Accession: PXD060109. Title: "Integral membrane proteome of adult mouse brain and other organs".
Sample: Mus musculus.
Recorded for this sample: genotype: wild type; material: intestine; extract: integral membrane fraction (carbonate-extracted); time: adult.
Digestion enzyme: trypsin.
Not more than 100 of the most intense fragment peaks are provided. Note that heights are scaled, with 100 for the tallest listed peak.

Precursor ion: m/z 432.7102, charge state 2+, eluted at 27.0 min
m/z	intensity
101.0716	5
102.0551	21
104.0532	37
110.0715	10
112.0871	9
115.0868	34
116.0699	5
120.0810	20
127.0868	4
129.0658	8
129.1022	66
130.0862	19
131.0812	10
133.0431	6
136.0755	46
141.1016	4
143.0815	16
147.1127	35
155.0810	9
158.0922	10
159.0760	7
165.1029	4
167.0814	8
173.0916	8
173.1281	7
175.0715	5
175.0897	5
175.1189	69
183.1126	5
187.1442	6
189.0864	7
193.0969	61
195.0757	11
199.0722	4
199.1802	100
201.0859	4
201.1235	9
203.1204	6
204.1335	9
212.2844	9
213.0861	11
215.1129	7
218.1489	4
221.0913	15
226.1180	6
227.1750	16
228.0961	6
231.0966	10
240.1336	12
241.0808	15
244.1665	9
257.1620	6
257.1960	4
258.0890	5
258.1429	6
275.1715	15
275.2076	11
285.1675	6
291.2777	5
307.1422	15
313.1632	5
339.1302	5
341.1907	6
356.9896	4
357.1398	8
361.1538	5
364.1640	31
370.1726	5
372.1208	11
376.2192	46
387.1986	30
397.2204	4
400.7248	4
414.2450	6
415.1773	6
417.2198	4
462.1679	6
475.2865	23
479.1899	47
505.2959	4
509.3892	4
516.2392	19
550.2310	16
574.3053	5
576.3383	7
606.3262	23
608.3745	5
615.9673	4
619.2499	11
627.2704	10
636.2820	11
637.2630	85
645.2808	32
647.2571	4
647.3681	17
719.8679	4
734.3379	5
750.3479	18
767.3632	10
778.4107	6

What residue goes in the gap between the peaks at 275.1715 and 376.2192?
That is a gap of 101.0477, so it matches threonine (T) (residue mass 101.0477).

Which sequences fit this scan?
EEMVTGAK (confidence 0.99)

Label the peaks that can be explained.
129.1022 → y1-18
376.2192 → y4
104.0532 → M immonium
147.1127 → y1
475.2865 → y5
606.3262 → y6
102.0551 → a1
130.0862 → y1-17
275.1715 → y3
241.0808 → b2-18
372.1208 → b3-18
231.0966 → a2
201.1235 → y2-17
257.1620 → y3-18
258.1429 → y3-17
218.1489 → y2

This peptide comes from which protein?
E3 ubiquitin-protein ligase synoviolin (Syvn1, Q9DBY1), residues 296 to 303.

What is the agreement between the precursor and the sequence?
Theoretical m/z = 432.7102, thus error = 0.0 ppm.

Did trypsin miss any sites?
No.